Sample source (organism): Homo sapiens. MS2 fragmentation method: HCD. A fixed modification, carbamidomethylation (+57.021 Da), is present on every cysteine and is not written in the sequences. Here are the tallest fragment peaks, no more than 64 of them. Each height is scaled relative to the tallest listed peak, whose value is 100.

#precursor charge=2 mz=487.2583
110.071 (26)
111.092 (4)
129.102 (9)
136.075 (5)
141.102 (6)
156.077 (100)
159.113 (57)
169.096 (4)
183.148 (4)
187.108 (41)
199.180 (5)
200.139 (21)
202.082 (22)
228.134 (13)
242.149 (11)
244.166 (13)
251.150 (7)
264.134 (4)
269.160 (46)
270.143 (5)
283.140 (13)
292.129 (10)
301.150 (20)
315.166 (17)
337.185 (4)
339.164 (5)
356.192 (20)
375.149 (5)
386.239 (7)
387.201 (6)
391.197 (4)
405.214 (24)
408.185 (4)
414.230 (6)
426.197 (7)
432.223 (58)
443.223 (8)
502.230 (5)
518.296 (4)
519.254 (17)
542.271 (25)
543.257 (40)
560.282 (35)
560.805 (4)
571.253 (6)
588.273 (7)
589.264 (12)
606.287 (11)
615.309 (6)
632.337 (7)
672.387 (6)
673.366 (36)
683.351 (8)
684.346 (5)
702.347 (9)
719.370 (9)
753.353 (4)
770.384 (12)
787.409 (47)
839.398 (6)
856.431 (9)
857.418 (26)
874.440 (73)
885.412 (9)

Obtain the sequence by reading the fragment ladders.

The precursor has m/z 487.2583 and charge 2+, which gives a neutral mass of 972.502 Da.

y series, C-terminal residue first, counted from water plus a proton (19.018):
y1 156.077: +137.059 = H
y2 269.160: +113.083 = L/I
y3 432.223: +163.063 = Y
y4 560.282: +128.059 = Q
y5 673.366: +113.084 = L/I
y6 787.409: +114.043 = N
y7 874.440: +87.031 = S
From the last y ion to the whole peptide (MH+): 99.07 = V

b-ion ladder, read starting at the N-terminus, from a single proton (1.007):
b2 187.108: +186.101 = a gap that could be S + V
b3 301.150: +114.042 = N
b4 414.230: +113.080 = L/I

So the match is VSNLQYLH, and its mass works out to 972.503 Da. The steps do not tell L from I, so the letters chosen there are not shown by the ladders.

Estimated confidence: almost certain, 99%
Explained peaks: 156.077 = y1, 269.160 = y2, 432.223 = y3, 560.282 = y4, 673.366 = y5, 337.185 = y5²⁺, 787.409 = y6, 874.440 = y7, 187.108 = b2, 301.150 = b3, 414.230 = b4, 251.150 = y2-H2O, 542.271 = y4-H2O, 543.257 = y4-NH3, 770.384 = y6-NH3, 856.431 = y7-H2O, 857.418 = y7-NH3, 169.096 = b2-H2O, 283.140 = b3-H2O, 159.113 = a2, 386.239 = a4, 200.139 = int NL-CO, 202.082 = int SN, 228.134 = int NL, 242.149 = int LQ, 264.134 = int QY-CO, 292.129 = int QY, 315.166 = int SNL, 356.192 = int NLQ, 405.214 = int LQY, 443.223 = int SNLQ, 518.296 = int LQYL, 519.254 = int NLQY, 110.071 = immonium H, 136.075 = immonium Y